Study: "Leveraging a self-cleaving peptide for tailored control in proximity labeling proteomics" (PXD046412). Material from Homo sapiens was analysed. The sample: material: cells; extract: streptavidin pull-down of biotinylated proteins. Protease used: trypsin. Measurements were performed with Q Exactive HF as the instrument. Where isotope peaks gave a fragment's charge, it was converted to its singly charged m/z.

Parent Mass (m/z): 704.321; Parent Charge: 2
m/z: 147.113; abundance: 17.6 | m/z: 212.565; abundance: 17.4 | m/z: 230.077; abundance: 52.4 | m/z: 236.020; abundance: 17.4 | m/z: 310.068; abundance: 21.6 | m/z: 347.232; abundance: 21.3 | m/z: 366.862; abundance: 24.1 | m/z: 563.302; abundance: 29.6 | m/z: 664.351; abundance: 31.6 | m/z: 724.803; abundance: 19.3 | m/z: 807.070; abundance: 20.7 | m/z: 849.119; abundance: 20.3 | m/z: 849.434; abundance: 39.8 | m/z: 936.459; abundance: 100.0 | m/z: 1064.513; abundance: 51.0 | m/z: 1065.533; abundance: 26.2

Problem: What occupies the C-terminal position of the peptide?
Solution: Residue: lysine (K).

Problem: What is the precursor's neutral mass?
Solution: Subtract 1.00728 from the m/z and multiply the result by 2: 1406.627 Da.

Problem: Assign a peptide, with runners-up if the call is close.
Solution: NDNGASGQTSESIK (99%)

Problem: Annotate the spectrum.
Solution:
147.11	y1
230.08	b2
347.23	y3
563.30	y5
664.35	y6
849.43	y8
936.46	y9
1064.51	y11